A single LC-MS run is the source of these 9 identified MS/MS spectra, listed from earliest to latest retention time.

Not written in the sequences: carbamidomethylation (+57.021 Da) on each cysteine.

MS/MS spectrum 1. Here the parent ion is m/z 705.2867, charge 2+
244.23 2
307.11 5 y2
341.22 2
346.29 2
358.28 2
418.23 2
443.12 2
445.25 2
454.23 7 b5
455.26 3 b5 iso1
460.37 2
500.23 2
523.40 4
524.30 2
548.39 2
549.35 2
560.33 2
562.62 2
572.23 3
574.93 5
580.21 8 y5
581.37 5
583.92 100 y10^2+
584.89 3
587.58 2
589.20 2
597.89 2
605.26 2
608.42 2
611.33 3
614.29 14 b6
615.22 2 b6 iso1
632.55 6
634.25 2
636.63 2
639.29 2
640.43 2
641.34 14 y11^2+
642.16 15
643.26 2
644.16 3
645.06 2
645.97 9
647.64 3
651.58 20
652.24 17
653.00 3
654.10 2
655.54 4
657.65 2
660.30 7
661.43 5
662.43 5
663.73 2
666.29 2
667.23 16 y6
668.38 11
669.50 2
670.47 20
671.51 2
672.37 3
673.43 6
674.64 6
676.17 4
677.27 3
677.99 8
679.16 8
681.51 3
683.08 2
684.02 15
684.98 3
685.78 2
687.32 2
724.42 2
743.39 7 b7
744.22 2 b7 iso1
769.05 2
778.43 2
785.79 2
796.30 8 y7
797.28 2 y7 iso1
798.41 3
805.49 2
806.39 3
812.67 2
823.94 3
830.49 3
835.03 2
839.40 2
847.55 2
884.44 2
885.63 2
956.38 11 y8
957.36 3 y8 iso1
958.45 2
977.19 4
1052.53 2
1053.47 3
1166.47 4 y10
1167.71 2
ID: AGDPLCESGSECK
How sure: 0.99
Alternatives: none found

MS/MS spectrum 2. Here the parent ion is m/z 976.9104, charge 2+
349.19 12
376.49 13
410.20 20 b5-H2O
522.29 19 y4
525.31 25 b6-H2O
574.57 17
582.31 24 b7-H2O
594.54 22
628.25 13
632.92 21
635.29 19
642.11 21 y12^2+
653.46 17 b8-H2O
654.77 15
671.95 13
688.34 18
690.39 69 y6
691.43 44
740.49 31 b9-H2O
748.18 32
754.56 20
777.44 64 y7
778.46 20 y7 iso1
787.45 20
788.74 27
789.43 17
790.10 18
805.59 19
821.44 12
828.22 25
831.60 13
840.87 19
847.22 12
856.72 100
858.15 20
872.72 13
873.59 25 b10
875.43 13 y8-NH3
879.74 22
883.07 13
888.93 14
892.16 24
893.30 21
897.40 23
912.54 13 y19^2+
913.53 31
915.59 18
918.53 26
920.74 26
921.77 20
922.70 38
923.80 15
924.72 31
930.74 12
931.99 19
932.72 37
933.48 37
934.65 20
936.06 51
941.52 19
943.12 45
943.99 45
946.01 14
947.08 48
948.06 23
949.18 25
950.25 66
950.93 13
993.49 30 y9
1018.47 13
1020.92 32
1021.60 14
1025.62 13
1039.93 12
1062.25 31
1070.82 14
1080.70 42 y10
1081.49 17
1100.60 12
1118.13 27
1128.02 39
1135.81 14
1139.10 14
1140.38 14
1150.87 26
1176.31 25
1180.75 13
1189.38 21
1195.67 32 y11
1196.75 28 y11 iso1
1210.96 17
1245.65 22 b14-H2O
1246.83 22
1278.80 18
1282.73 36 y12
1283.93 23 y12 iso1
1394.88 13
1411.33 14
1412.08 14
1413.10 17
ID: ELGGADGASDSTDSPASCQK
How sure: 0.90
Alternatives: none found

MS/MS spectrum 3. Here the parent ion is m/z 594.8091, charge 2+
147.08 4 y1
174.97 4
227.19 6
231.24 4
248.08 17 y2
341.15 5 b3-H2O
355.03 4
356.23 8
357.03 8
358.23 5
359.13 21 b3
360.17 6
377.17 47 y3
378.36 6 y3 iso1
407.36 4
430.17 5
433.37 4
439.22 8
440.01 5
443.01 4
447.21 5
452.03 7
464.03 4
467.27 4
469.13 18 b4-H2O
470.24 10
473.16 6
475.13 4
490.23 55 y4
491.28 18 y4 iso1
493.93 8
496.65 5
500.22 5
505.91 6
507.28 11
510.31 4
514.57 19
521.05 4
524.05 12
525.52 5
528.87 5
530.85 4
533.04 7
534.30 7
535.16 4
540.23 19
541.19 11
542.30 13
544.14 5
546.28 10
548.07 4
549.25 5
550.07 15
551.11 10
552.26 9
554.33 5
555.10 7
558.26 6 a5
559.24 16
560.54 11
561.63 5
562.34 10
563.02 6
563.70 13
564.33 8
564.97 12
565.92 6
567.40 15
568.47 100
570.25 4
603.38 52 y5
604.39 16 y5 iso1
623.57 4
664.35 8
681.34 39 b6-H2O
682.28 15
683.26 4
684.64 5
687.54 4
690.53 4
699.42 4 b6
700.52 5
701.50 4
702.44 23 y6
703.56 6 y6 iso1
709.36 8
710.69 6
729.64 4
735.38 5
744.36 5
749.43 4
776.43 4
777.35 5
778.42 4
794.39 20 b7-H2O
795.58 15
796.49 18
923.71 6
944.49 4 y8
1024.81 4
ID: EDNQVLLETK
How sure: 0.99
Alternatives: none found

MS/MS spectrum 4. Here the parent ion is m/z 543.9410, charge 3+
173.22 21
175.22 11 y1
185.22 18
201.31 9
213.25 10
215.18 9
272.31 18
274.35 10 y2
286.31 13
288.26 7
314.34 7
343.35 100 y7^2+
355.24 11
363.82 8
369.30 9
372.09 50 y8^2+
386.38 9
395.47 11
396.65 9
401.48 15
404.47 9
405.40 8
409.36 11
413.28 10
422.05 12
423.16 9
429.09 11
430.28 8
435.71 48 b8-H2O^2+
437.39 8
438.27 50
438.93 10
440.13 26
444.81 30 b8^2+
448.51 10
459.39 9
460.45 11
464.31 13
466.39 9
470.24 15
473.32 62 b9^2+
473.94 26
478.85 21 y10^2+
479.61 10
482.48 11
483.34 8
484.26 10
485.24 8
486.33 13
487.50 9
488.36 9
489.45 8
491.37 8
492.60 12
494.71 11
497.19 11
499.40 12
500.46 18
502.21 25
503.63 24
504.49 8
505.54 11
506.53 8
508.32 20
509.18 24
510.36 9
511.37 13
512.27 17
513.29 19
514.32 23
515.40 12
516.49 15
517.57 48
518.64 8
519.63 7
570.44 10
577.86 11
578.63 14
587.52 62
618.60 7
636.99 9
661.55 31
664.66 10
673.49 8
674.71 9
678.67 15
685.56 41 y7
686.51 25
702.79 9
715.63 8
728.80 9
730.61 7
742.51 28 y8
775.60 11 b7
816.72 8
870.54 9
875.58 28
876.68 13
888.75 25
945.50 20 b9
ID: EQTVSETLGPGGEAVR
How sure: 0.99
Alternatives: none found

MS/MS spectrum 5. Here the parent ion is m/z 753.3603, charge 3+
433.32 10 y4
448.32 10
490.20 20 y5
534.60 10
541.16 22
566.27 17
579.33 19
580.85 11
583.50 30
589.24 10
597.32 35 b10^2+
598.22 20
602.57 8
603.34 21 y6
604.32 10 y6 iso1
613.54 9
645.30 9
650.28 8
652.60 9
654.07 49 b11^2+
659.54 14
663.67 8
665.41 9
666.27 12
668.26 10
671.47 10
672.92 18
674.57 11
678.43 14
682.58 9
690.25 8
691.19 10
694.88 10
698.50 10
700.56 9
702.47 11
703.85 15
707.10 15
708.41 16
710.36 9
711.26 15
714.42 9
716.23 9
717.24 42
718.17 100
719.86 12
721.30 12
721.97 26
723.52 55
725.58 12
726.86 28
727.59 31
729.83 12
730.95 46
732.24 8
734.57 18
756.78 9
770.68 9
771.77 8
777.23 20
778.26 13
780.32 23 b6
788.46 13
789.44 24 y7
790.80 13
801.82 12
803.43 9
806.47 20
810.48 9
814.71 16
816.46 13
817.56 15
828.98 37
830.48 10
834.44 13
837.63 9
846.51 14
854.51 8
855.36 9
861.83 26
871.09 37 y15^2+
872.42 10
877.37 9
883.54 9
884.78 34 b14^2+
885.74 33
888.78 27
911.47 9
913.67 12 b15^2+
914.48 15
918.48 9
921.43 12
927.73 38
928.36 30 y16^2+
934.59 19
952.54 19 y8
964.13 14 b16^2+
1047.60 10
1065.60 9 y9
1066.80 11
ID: HQHDFDENGIIYWIGTNAK
How sure: 0.99
Alternatives: none found

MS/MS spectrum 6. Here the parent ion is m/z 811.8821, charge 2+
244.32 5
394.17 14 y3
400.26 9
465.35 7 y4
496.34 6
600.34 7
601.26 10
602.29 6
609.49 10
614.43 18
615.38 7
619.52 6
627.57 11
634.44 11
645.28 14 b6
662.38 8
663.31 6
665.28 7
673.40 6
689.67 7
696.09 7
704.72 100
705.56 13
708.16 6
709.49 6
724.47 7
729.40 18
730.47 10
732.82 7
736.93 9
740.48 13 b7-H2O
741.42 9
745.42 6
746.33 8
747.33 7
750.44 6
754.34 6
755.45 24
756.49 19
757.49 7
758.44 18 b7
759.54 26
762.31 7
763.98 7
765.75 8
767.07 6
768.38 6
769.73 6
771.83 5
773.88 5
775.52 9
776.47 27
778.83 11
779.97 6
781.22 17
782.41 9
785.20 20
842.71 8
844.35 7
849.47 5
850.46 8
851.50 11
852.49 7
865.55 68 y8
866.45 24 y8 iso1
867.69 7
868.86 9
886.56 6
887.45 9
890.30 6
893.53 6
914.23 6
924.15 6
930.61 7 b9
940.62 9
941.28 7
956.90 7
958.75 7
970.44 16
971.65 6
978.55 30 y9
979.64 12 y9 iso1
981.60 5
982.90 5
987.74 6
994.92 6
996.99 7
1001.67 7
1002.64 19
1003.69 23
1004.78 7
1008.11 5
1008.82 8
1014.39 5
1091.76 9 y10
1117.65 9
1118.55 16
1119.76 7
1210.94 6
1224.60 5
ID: EDVSTLIGDDLASCK
How sure: 0.90
Alternatives: none found

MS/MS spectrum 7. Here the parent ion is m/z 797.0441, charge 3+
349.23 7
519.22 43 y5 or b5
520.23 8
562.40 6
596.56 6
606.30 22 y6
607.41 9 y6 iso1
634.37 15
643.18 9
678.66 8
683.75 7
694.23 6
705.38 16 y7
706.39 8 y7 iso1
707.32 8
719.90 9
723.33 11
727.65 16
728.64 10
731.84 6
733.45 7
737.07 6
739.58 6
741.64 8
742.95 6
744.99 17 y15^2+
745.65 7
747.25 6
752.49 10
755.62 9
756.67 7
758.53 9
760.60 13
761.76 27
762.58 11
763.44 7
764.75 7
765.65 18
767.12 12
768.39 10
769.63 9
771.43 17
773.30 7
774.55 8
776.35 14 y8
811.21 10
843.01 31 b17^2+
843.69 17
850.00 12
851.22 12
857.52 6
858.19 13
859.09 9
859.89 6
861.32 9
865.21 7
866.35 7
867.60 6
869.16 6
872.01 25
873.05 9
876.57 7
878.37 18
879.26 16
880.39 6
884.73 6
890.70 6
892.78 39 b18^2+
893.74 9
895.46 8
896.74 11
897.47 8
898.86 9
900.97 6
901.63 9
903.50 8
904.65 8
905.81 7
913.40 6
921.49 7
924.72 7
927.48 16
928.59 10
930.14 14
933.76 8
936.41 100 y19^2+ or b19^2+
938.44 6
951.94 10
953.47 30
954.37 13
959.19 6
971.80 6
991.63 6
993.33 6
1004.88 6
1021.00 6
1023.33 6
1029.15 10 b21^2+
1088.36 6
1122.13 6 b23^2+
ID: GCSDVDPGIQGVVTDLAVSDAGEK
How sure: 0.90
Alternatives: none found

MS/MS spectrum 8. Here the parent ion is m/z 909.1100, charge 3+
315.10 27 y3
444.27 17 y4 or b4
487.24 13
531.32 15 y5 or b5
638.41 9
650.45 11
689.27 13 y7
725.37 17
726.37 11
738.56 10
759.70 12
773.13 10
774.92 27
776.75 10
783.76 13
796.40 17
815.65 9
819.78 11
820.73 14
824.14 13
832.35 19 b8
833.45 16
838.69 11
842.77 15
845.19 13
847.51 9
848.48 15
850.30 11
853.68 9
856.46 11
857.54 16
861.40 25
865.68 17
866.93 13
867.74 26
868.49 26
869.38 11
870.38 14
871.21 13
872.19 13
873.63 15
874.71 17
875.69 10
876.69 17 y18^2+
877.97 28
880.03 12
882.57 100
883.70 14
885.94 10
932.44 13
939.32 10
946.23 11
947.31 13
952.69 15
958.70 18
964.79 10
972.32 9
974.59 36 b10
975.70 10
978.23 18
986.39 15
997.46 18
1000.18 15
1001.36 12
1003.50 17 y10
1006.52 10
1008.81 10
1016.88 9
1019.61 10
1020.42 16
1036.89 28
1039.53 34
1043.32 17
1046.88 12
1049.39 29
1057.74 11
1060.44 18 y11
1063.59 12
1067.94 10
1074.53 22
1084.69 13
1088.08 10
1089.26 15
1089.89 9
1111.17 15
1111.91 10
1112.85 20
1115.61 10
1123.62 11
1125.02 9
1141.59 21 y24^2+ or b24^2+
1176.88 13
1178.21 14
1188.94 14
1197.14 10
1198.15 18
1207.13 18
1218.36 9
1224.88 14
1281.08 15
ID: AEQDSTTVAAFASSLVSGLNSSASEPAK
How sure: 0.90
Alternatives: none found

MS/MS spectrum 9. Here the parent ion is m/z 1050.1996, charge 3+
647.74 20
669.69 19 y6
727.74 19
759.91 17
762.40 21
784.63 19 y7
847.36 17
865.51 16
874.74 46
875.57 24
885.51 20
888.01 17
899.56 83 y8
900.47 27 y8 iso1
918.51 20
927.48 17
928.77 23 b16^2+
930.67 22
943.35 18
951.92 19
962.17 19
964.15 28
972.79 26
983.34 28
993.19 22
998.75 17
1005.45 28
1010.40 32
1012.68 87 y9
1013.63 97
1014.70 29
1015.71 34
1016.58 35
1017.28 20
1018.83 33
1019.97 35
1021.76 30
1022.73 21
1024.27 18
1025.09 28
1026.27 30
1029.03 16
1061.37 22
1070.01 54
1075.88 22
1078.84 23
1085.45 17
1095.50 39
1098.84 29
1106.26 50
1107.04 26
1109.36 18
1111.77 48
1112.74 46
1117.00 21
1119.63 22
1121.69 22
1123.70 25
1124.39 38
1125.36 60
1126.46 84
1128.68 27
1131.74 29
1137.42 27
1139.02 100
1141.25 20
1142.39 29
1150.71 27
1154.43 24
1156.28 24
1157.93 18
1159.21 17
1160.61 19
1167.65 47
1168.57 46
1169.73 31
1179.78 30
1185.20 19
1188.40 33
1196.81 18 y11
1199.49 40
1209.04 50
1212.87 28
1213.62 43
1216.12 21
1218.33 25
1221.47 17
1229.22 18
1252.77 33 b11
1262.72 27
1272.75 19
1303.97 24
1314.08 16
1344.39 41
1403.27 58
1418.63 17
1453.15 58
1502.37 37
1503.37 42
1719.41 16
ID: DAFLEQAVSYQQFVDNPAIIDDPNLVVK
How sure: 0.90
Alternatives: none found

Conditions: Organism: Homo sapiens. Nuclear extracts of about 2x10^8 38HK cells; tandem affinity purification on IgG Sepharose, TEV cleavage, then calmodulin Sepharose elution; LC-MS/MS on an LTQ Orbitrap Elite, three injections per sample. Experimental condition: strain: 38HK (HPV38 E6/E7-transformed keratinocytes); material: nuclear protein extract; extract: tandem affinity purification (IgG then calmodulin). The proteins had been digested by trypsin. Instrument used: LTQ Orbitrap Elite. Fragmentation used: CID. Fragment tolerance: 0.5 m/z.